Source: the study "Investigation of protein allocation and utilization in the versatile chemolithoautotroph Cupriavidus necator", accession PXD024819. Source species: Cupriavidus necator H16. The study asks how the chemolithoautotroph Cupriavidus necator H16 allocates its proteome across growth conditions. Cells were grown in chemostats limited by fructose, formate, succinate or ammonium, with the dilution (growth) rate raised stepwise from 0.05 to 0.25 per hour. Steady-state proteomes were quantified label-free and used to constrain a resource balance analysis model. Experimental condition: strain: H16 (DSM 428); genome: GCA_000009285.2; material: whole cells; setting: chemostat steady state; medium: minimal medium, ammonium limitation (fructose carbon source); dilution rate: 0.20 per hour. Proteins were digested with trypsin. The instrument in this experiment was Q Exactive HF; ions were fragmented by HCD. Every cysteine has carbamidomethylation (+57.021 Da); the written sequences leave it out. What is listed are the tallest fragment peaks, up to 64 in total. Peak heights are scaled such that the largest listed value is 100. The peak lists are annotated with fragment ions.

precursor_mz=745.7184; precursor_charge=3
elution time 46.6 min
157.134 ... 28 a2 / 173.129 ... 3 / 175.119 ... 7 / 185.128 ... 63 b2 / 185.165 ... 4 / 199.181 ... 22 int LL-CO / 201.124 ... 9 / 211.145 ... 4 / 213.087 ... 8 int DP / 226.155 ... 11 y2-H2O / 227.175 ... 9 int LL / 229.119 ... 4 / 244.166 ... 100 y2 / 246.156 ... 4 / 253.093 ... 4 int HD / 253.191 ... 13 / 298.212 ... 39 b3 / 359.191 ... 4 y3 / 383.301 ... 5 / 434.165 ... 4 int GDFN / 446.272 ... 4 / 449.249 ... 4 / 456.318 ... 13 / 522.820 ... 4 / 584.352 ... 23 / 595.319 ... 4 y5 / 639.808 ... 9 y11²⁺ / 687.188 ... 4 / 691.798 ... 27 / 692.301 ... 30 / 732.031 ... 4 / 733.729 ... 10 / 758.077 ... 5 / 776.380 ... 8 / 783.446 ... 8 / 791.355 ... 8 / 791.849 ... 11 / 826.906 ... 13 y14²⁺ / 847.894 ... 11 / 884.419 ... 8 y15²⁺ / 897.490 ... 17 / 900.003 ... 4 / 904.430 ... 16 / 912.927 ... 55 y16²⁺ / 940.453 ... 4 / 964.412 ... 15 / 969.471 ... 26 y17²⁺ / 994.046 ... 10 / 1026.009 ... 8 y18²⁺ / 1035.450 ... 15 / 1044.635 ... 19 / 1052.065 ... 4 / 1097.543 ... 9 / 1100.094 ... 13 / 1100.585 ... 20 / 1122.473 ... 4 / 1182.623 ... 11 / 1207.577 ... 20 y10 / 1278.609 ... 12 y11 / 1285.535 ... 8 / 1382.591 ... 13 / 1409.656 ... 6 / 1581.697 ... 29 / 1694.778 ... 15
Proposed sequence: LALLGDFNIAPEDRDVHDPK - 0.99
Chemical formula: C99H155N27O32
Precursor mass error: +0.1 ppm
Backbone bonds with an ion: 10 of 19
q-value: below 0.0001
Protein's organism: Cupriavidus necator
Precursor neutral mass: 2234.133 Da
Order taken from the database: L1-A2, F7-I9, P11-D15, V16-H17, P19-K20